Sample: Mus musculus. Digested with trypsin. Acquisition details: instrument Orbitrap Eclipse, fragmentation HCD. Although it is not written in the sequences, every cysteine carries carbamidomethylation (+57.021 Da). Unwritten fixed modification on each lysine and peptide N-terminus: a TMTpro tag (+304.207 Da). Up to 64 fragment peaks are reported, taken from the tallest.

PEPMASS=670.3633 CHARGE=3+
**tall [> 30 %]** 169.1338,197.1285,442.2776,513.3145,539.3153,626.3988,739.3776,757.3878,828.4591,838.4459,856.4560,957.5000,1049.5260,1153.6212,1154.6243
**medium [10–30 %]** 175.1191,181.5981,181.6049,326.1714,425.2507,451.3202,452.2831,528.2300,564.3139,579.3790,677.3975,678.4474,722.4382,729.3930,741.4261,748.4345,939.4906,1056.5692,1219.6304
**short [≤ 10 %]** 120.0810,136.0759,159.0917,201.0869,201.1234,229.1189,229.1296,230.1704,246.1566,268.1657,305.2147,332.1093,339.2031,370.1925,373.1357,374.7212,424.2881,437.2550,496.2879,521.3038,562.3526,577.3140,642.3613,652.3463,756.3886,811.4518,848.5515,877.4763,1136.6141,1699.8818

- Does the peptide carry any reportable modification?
  Modifications to report: none.

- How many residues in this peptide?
  It contains 16 residues.

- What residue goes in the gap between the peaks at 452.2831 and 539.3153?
  The two peaks differ by 87.0322; this matches serine (S), residue mass 87.0320.

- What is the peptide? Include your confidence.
  FSMSVPVESDIAPVAR - 99%

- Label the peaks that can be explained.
  - 175.12: y1
- 246.16: y2
- 442.28: y4
- 513.31: y5
- 626.40: y6
- 741.43: y7
- 828.46: y8
- 957.50: y9
- 1056.57: y10
- 1153.62: y11
- 577.31: y11^2
- 452.28: b1
- 539.32: b2
- 757.39: b4
- 856.46: b5
- 229.13: y2-NH3
- 425.25: y4-NH3
- 496.29: y5-NH3
- 939.49: y9-H2O
- 521.30: b2-H2O
- 652.35: b3-H2O
- 739.38: b4-H2O
- 838.45: b5-H2O
- 424.29: a1
- 642.36: a3
- 729.39: a4
- 169.13: int. VP-CO
- 197.13: int. VP
- 201.12: int. VE-CO
- 229.12: int. VE
- 268.17: int. APV
- 326.17: int. PVE
- 332.11: int. ESD
- 339.20: int. APVA
- 528.23: int. PVESD
- 120.08: F immonium
- 305.21: whole tag
- 1154.62: y11 isotope

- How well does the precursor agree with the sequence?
  Calc. m/z 670.3614, error +2.8 ppm.

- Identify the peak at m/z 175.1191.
  The peak at m/z 175.1191 is y1: the last residue (R), charge 1+.